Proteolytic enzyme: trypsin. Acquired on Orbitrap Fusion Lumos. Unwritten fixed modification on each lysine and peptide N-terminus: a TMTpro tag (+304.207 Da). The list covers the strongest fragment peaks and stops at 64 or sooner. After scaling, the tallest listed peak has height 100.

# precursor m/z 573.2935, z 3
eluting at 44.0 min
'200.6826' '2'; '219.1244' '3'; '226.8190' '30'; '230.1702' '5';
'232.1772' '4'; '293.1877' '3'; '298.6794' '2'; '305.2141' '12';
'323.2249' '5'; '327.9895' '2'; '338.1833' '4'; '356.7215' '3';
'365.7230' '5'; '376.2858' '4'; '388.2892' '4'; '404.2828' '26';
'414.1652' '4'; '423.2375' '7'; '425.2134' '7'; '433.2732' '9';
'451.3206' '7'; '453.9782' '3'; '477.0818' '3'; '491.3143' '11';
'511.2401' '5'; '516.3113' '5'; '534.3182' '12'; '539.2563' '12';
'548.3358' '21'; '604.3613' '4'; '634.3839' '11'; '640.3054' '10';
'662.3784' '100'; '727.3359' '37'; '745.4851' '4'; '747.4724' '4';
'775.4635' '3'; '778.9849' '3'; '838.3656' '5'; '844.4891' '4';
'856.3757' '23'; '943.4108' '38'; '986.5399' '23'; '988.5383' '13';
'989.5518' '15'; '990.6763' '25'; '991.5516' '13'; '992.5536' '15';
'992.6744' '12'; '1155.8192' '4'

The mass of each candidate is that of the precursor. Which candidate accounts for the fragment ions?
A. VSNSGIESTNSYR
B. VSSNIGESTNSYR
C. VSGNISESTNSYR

Final answer: C, VSGNISESTNSYR. Compare the matched b and y ions: 9 for A, 9 for B and 12 for C.

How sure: very strong
Interpreted peaks:
338.1833: y2 +YR
425.2134: y3 +S
539.2563: y4 +N
640.3054: y5 +T
727.3359: y6 +S
856.3757: y7 +E
943.4108: y8 +S
404.2828: b1 +V
491.3143: b2 +S
548.3358: b3 +G
662.3784: b4 +N
775.4635: b5 +I
838.3656: y7-H2O
844.4891: b6-H2O
376.2858: a1
634.3839: a4
747.4724: a5
305.2141: intact tag